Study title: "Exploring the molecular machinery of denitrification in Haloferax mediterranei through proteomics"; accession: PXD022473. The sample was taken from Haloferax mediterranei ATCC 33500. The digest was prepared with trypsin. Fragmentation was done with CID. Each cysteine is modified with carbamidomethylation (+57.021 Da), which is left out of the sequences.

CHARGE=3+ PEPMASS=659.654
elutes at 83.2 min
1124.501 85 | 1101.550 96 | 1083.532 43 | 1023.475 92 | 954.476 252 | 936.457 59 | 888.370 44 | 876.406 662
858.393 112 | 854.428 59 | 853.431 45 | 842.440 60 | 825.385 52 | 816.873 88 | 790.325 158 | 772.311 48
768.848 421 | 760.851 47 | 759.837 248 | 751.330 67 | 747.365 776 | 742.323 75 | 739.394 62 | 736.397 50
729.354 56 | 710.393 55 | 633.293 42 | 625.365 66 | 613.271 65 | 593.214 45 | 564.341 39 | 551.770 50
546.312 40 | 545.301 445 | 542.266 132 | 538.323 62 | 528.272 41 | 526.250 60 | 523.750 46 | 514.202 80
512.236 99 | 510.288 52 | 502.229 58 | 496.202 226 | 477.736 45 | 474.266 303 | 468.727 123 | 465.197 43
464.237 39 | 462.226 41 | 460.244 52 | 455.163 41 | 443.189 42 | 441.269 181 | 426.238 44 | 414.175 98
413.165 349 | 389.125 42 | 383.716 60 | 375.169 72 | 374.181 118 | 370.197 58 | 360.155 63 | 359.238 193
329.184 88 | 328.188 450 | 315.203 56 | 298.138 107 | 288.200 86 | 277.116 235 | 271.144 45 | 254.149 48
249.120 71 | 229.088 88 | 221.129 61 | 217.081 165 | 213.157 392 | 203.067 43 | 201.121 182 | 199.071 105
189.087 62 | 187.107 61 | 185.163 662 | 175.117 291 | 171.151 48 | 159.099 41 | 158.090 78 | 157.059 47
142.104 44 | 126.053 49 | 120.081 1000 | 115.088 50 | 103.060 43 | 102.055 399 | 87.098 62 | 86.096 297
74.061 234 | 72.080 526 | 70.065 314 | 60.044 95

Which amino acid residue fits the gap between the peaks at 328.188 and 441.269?
Peak-to-peak difference 113.081; matches leucine or isoleucine (L/I), residue mass 113.084.

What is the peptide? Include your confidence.
VLDLPAEDTFESDADALR
Confidence: high

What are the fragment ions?
120.081 (imm. F), 747.365 (y7), 876.406 (y8), 185.163 (a2), 72.080 (imm. V), 328.188 (b3), 545.301 (y5), 768.848 (y14^2), 102.055 (imm. E), 213.157 (b2), 413.165 (internal-PAED), 70.065 (imm. P), 474.266 (y4), 86.096 (imm. L/I), 175.117 (y1), 954.476 (b9), 759.837 (y14-18^2), 277.116 (internal-FE), 74.061 (imm. T), 359.238 (y3), 441.269 (b4), 217.081 (internal-DT), 374.181 (y7^2), 858.393 (y8-18), 298.138 (internal-PAE), 199.071 (internal-DT-18), 512.236 (y9^2), 1101.550 (b10), 60.044 (imm. S), 1023.475 (y9), 816.873 (y15-17^2), 288.200 (y2), 1124.501 (y10), 158.090 (y1-17), 249.120 (internal-TF), 538.323 (b5), 189.087 (internal-DT-28), 221.129 (internal-TF-28), 936.457 (b9-18), 729.354 (y7-18), 825.385 (y15^2), 853.431 (b8), 1083.532 (b10-18), 203.067 (internal-SD), 103.060 (imm. E M+1), 465.197 (internal-TFES), 528.272 (y5-17)

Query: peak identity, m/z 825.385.
You are looking at y15^2 at m/z 825.385, which corresponds to the last 15 residues (LPAEDTFESDADALR), charge 2+.